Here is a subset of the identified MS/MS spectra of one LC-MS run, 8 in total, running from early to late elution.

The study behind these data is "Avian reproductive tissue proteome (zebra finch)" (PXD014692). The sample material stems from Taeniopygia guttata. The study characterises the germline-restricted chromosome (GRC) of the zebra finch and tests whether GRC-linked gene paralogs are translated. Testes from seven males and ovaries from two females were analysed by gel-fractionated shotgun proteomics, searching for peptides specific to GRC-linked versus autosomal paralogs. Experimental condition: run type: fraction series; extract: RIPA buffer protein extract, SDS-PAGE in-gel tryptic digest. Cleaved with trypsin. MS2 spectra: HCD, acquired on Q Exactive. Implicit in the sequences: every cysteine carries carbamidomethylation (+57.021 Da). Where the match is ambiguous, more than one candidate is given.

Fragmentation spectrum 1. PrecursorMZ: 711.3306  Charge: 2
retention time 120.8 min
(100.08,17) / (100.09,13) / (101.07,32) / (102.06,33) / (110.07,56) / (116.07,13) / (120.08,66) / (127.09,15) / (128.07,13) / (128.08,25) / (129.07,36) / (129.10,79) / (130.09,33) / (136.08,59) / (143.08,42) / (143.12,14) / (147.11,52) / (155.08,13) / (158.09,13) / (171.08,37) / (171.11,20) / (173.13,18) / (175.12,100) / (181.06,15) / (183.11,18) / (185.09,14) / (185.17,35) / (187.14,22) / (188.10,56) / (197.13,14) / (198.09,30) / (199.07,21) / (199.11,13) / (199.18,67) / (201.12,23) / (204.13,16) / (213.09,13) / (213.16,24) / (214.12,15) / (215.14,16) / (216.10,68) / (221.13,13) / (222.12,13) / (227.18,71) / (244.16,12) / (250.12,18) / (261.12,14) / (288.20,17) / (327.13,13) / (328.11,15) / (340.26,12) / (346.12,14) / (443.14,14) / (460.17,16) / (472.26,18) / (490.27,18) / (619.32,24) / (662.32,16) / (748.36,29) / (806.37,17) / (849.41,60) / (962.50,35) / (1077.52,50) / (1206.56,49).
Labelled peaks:
102.06: imm(E)
158.09: y1-NH3
175.12: y1
188.10: a2
198.09: b2-H2O
199.07: b2-NH3
216.10: b2
288.20: y2
327.13: b3-H2O
328.11: b3-NH3
346.12: int. TED
443.14: b4-NH3
460.17: b4
472.26: y3-H2O
490.27: y3
619.32: y4
748.36: y5
849.41: y6
962.50: y7
1077.52: y8
1206.56: y9
Match: NTEDLTEEW[Oxidation]LR 0.90
PTMs: oxidation on W9; Calculated monoisotopic mass: 1420.6470 Da; Precursor mass error: -0.3 ppm; Residues whose order the peaks leave open: N1-T2

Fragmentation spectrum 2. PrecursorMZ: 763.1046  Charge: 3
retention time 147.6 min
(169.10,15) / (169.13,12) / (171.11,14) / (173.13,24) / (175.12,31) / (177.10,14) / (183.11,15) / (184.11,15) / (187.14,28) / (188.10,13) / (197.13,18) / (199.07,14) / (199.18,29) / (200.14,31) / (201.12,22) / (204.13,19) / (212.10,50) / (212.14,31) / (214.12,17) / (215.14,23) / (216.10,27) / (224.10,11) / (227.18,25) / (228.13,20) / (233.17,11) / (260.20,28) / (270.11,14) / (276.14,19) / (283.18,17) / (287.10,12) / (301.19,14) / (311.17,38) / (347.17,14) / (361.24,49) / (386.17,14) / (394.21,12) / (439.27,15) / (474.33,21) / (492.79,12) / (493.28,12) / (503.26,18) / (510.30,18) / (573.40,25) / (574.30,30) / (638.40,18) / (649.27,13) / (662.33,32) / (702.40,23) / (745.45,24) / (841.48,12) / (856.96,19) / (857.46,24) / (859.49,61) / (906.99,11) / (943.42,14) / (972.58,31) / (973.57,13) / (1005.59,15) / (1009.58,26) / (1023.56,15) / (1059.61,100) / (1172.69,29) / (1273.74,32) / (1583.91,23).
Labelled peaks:
212.14: b2-CH4SO
228.13: int. AGV
260.20: y2
276.14: b2
283.18: b3-CH4SO
287.10: int. NGD
311.17: int. PNV
347.17: b3
361.24: y3
386.17: int. NGDV
439.27: b5-CH4SO
474.33: y4
503.26: b5
510.30: b6-CH4SO
573.40: y5
574.30: b6
638.40: b7-CH4SO
702.40: b7
745.45: y7
841.48: y8-H2O
856.96: b17²⁺
857.46: b17²⁺+i
859.49: y8
972.58: y9
1005.59: y20²⁺
1059.61: y10
1172.69: y11
1273.74: y12
1583.91: y15
Match: KM[Oxidation]AGVAKPNVTISINGDVITIK selected as M+2 0.99
PTMs: oxidation on M2; Calculated monoisotopic mass: 2284.2825 Da; Residues whose order the peaks leave open: K1-M2, G4-V5, P8-V10, G16-D17, I21-K22

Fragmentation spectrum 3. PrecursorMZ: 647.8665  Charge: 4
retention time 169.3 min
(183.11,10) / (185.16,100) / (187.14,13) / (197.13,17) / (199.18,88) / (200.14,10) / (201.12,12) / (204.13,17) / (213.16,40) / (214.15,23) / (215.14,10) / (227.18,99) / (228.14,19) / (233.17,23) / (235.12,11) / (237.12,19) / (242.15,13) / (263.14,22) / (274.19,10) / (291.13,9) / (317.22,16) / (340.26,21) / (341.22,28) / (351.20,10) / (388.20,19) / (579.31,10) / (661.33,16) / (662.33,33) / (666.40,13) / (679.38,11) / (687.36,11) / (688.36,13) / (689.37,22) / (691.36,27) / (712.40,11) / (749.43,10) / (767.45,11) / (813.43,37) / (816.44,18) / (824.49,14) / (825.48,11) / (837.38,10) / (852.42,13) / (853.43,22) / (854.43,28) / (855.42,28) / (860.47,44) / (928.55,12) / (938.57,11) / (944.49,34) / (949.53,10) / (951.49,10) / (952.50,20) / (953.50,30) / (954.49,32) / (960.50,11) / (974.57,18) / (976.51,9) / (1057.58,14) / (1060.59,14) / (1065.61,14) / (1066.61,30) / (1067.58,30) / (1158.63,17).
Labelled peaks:
185.16: a2
213.16: b2
242.15: int. LGA
341.22: b3
351.20: y3
679.38: y6
816.44: y7
944.49: y9
1057.58: y10
1067.58: y21²⁺
1158.63: y11
Match: LVQIVGQHDLGVGITLGAHQSIGFK selected as M+1 0.90
PTMs: none; Calculated monoisotopic mass: 2586.4282 Da; Residues whose order the peaks leave open: L1-V2, V5-I14, G17-A18, Q20-I22, G23-K25

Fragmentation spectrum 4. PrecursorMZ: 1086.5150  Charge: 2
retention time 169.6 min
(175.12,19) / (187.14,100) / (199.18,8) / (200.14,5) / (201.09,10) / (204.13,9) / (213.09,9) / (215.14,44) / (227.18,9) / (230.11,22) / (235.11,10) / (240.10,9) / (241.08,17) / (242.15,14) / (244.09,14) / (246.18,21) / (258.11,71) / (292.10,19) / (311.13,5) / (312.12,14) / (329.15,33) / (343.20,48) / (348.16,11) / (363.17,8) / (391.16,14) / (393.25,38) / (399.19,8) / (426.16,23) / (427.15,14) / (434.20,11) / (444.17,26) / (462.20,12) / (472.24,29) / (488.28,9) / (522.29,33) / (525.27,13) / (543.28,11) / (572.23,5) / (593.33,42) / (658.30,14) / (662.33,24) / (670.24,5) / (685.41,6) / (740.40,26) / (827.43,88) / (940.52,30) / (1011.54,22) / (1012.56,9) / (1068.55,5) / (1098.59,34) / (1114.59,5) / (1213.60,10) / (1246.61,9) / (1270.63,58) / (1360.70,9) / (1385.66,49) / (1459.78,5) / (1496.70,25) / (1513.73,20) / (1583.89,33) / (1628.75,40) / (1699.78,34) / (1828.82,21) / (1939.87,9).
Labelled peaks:
187.14: a2
201.09: int. EA
215.14: b2
230.11: int. QE-CO
235.11: int. SF
240.10: int. QE-H2O
242.15: int. IQ
244.09: int. DQ
246.18: y2
258.11: int. QE
311.13: int. QEA-H2O
329.15: int. QEA
343.20: b3
348.16: int. FAE
393.25: y3
444.17: int. QEAD
472.24: b4
522.29: y4
525.27: b5-H2O
543.28: b5
593.33: y5
658.30: b6
740.40: y6
827.43: y7
940.52: y8
1011.54: y9
1098.59: y10
1270.63: y12
1385.66: y13
1513.73: y14
1628.75: y15
1699.78: y16
1828.82: y17
1939.87: y18-NH3
Match: TIQEADQDGDSAISFAEFVK selected as M+1 0.99
PTMs: none; Calculated monoisotopic mass: 2170.0066 Da; Residues whose order the peaks leave open: T1-I2, G9-D10, V19-K20

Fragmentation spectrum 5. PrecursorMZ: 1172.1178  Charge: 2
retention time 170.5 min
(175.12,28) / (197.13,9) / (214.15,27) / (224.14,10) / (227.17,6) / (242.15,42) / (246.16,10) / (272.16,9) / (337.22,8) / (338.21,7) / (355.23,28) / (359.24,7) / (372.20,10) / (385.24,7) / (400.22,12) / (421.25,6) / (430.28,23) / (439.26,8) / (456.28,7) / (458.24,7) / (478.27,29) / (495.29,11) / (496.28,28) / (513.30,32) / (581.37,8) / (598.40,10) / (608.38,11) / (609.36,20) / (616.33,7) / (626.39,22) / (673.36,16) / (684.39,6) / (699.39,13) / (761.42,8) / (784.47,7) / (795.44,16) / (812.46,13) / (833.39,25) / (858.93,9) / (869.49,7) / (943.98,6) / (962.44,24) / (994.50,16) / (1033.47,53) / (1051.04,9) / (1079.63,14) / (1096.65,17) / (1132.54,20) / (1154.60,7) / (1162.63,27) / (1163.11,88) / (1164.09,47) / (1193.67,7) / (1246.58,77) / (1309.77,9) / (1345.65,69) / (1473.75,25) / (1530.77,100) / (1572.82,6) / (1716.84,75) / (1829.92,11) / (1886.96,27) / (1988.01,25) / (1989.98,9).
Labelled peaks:
175.12: y1
214.15: a2
224.14: b2-H2O
227.17: int. LI
242.15: b2
246.16: y2
272.16: int. ITG
337.22: b3-H2O
338.21: b3-NH3
355.23: b3
359.24: y3
372.20: int. WGK
385.24: int. LITG
430.28: y4
439.26: b4-NH3
456.28: b4
458.24: int. TGLW
495.29: b5-H2O
496.28: b5-NH3
513.30: b5
608.38: b6-H2O
609.36: b6-NH3
626.39: b6
673.36: y7
784.47: a7
795.44: b7-NH3
812.46: b7
833.39: y8
858.93: y16²⁺
869.49: b8
943.98: y18²⁺
962.44: y9
994.50: y19²⁺
1033.47: y10
1051.04: y20²⁺
1079.63: b10-NH3
1096.65: b10
1132.54: y11
1163.11: precursor-NH3²⁺
1193.67: b11-NH3
1246.58: y12
1309.77: b12
1345.65: y13
1473.75: y14
1530.77: y15
1716.84: y16
1829.92: y17
1886.96: y18
1988.01: y19
Match: QLITGLWGKVNVAECGGEALAR selected as M+1 0.99
PTMs: only the fixed ones; Calculated monoisotopic mass: 2341.2213 Da; Residues whose order the peaks leave open: Q1-L2, G16-E18

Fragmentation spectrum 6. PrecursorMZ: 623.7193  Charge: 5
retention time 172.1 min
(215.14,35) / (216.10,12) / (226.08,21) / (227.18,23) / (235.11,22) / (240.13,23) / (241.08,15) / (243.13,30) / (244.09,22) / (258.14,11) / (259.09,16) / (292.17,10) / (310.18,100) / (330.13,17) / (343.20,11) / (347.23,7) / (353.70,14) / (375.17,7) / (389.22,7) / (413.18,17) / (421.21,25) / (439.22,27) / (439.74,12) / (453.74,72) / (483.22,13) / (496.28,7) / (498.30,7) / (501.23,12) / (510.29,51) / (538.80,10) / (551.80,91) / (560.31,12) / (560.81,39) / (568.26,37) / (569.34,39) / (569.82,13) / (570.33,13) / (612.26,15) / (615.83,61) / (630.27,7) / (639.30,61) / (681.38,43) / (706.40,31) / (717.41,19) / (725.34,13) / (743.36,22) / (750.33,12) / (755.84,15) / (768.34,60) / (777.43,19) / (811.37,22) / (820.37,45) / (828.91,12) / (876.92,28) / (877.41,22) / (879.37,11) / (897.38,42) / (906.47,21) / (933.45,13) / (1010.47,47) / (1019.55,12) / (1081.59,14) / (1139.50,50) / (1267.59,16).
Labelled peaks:
215.14: int. LT
216.10: int. EN-CO
226.08: int. EN-H2O
227.18: int. LL
240.13: int. EK-H2O
241.08: int. EE-H2O
243.13: int. LE
244.09: int. EN
258.14: int. EK
259.09: int. EE
292.17: y2-H2O
310.18: y2
330.13: int. EEA
343.20: int. LTQ
353.70: b6²⁺
389.22: b7²⁺
421.21: y3-H2O
439.22: y3
453.74: b8²⁺
498.30: b4
501.23: int. ENEK
510.29: b9²⁺
551.80: b10-H2O²⁺
560.81: b10²⁺
568.26: y4
569.34: b5
615.83: b11-H2O²⁺
639.30: y5
681.38: b12²⁺
706.40: b6
750.33: y6-H2O
755.84: y12²⁺
768.34: y6
777.43: b7
811.37: y13-H2O²⁺
820.37: y13²⁺
876.92: y14²⁺
879.37: y7-H2O
897.38: y7
906.47: b8
933.45: y15²⁺
1010.47: y8
1019.55: b9
1139.50: y9
1267.59: y10
Match: RLEVAHAELTQLLENEKELEEAEEYK selected as M+1 0.99
PTMs: none; Calculated monoisotopic mass: 3112.5564 Da; Residues whose order the peaks leave open: R1-V4, N15-E16, Y25-K26

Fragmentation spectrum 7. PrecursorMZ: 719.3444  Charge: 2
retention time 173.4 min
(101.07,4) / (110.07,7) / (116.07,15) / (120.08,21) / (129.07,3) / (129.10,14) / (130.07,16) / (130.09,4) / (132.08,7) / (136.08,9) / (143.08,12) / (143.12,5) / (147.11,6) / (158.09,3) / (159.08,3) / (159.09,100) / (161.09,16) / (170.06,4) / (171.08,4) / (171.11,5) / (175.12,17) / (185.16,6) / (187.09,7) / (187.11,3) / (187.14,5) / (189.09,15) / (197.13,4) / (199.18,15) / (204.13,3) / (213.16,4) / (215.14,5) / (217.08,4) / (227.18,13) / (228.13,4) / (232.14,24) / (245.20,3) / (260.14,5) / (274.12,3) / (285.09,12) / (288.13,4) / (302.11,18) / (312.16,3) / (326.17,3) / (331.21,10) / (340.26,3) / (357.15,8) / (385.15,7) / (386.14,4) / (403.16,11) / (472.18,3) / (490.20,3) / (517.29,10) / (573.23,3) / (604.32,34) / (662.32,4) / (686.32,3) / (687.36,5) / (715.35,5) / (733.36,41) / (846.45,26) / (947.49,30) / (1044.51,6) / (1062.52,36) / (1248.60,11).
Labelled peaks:
158.09: y1-NH3
159.09: imm(W)
161.09: a2
171.08: b2-H2O
175.12: y1
187.14: int. TL-CO
189.09: b2
197.13: int. TL-H2O
215.14: int. TL
217.08: int. DT
232.14: y2
260.14: int. TW-CO
274.12: int. SW
288.13: int. TW
302.11: int. WD
331.21: y3
357.15: b3-H2O
385.15: int. TWD-H2O
403.16: int. TWD
472.18: b4-H2O
490.20: b4
517.29: y4
573.23: b5-H2O
604.32: y5
686.32: b6-H2O
715.35: y6-H2O
733.36: y6
846.45: y7
947.49: y8
1044.51: y9-H2O
1062.52: y9
1248.60: y10
Match: STWDTLESWVGR selected as M+1 0.99
PTMs: none; Calculated monoisotopic mass: 1435.6732 Da; Residues whose order the peaks leave open: S1-T2

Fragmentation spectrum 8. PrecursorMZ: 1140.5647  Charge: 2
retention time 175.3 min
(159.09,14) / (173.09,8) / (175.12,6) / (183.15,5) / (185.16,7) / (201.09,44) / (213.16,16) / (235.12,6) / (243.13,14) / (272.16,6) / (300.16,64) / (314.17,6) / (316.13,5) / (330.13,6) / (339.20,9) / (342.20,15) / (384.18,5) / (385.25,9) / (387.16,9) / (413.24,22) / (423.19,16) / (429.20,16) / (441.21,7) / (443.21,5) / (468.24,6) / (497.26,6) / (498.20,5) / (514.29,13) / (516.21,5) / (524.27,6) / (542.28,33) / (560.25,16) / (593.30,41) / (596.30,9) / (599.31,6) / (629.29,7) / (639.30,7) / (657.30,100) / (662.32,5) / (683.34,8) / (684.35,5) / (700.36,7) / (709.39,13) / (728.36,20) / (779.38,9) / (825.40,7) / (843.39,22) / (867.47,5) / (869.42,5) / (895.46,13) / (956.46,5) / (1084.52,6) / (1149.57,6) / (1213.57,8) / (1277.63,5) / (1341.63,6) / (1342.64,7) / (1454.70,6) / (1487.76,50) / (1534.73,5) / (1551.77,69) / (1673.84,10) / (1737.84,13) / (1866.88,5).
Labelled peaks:
159.09: imm(W)
173.09: a2
185.16: int. VL-CO
201.09: b2
213.16: int. VL
235.12: int. PH
243.13: int. LE
272.16: a3
300.16: b3
316.13: int. EW
339.20: int. PLQ
342.20: int. EVL
385.25: a4
413.24: b4
423.19: y3
468.24: int. PLQE
514.29: a5
524.27: b5-H2O
542.28: b5
560.25: y4
593.30: y5-CH4SO
596.30: int. PLQEQ
639.30: y5-H2O
657.30: y5
662.32: y10-H2O²⁺
700.36: a6
709.39: int. PLQEQL
728.36: b6
779.38: y6-CH4SO
843.39: y6
869.42: y13²⁺
956.46: y7
1084.52: y8
1149.57: y9-CH4SO
1213.57: y9
1277.63: y10-CH4SO
1341.63: y10
1342.64: y10+i
1454.70: y11
1487.76: y12-CH4SO
1534.73: y12-NH3
1551.77: y12
1673.84: y13-CH4SO
1737.84: y13
1866.88: y14
Match: AEVLEWPLQEQLWPHM[Oxidation]EK selected as M+1 0.99
PTMs: oxidation on M16; Calculated monoisotopic mass: 2278.1092 Da; Residues whose order the peaks leave open: A1-E2, M16-K18